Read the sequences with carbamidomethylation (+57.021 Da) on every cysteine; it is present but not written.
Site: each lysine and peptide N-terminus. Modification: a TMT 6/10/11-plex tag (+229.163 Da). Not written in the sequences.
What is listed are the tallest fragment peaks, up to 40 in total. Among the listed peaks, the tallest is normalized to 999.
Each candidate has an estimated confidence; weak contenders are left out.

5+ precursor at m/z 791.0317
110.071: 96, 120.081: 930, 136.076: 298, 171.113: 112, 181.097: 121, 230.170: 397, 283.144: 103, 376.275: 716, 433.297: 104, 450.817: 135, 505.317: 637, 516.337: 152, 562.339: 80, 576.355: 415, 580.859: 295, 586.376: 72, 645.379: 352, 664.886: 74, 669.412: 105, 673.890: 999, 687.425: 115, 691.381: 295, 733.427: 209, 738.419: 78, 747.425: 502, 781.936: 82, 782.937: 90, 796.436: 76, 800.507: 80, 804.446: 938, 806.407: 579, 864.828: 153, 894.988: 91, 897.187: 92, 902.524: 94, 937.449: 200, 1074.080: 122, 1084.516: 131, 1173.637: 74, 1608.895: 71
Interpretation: KVTLMEEGFNPTVIKDTLYFMDDAEK - 0.99
PTMs: only the fixed ones
Molecular formula: C168[13C]16H292N34[15N]4O52S2
Theoretical neutral mass: 3950.1232 Da
Precursor error: -0.3 ppm
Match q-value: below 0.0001
Source protein: Long-chain fatty acid transport protein 2 (Slc27a2, O35488)
Location: 575-600
Protein's organism: Mus musculus
Precursor neutral mass: 3950.122 Da
Order not fixed by the main ion series: K1-L4, P11-Y19
Identified fragments:
120.081	imm. F
136.076	imm. Y
230.170	tag ion
376.275	y1
450.817	b4(2+)
505.317	y2
516.337	b5(2+)
576.355	y3
580.859	b6(2+)
586.376	int. IKD
645.379	b7(2+)
664.886	b8-H2O(2+)
673.890	b8(2+)
687.425	int. IKDT
691.381	y4
738.419	b9-H2O(2+)
747.425	b9(2+)
804.446	b10(2+)
806.407	y5
894.988	b12-NH3(2+)
937.449	y6
1084.516	y7

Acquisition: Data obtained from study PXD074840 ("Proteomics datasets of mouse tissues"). Material from Mus musculus was analysed. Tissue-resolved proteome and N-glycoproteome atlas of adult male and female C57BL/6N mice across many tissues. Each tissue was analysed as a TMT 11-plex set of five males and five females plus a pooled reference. Sample details: strain: C57BL/6N; sex: male and female mixed in TMT set. The digesting enzyme was trypsin. Run on Orbitrap Exploris 240, fragmented with HCD.